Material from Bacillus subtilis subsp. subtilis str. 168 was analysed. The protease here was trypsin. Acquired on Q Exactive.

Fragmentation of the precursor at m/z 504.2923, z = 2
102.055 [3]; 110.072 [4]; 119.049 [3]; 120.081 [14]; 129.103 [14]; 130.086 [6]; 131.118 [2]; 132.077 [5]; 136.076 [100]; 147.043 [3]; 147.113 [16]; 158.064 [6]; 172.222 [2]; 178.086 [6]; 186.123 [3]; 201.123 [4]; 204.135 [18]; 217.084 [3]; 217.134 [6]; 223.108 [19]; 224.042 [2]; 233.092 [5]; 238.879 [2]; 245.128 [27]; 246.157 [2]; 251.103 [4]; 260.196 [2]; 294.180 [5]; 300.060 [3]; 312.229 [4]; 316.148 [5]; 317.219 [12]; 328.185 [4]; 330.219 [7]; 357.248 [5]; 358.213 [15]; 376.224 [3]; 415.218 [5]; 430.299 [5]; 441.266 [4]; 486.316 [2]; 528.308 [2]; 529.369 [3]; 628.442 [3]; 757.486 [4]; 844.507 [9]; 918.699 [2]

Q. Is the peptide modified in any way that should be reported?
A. No reportable modification.

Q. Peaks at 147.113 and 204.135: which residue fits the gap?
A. Measured gap 57.022 versus residue mass 57.021: a match to glycine (G).

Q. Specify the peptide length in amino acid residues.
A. 9 residues in total.

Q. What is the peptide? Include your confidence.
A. YSEVVLIGK
Certainty: almost certain, 99%
Alternatives: none

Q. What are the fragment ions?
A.
102.055	Imm-E
129.103	y1-H2O
130.086	y1-NH3
136.076	Imm-Y
147.113	y1
186.123	y2-H2O
204.135	y2
217.084	internal-SE
223.108	a2
233.092	b2-H2O
251.103	b2
312.229	internal-VVL
316.148	internal-SEV
317.219	y3
328.185	internal-EVV
415.218	internal-SEVV
430.299	y4
529.369	y5
628.442	y6
757.486	y7
844.507	y8

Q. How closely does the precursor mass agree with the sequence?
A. The calculated value is m/z 504.2922, and the resulting error is +0.1 ppm.

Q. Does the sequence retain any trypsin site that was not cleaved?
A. Zero missed sites.

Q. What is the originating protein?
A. PtsGHI operon antiterminator (glcT, O31691), residues 23 to 31.